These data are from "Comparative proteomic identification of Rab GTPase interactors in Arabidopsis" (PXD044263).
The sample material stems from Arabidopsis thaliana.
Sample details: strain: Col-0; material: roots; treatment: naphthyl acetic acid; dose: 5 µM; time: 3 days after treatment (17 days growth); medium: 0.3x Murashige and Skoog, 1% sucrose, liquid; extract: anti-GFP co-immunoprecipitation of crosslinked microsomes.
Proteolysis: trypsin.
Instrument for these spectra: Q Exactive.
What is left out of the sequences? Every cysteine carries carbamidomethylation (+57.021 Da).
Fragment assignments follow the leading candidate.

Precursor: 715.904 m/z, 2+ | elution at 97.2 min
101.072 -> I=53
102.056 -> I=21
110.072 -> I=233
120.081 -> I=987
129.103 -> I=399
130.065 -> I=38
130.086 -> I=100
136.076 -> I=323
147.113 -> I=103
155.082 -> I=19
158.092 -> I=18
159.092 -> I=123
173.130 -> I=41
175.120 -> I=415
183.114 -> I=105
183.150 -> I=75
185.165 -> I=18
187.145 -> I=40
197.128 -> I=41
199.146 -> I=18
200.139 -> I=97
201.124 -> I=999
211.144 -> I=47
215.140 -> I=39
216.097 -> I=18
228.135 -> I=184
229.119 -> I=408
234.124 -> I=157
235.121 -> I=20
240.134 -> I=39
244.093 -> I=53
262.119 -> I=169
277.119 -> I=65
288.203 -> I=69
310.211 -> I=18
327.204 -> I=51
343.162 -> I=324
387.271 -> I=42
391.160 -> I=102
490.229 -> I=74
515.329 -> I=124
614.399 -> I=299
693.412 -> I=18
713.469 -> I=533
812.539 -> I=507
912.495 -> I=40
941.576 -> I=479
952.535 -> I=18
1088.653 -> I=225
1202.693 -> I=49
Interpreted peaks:
- 101.07: imm Q
- 102.06: imm E
- 120.08: imm F
- 158.09: y(1)-NH3
- 175.12: y(1)
- 199.15: int(VV)
- 200.14: int(LN-CO)
- 201.12: a(2)
- 228.14: int(LN)
- 229.12: b(2)
- 234.12: int(NF-CO)
- 262.12: int(NF)
- 277.12: int(FE)
- 288.20: y(2)
- 327.20: int(VVQ)
- 343.16: b(3)
- 387.27: y(3)
- 391.16: int(NFE)
- 490.23: b(4)
- 515.33: y(4)
- 614.40: y(5)
- 713.47: y(6)
- 812.54: y(7)
- 941.58: y(8)
- 1088.65: y(9)
- 1202.69: y(10)
Possible identities:
  DLNFEVVVQVLR (high)
Mods: none; Calculated mass: 1429.7929 Da; Matched intensity: 77%; Bond coverage: 10 of 11; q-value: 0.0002; Order not shown by the fragments: D1-L2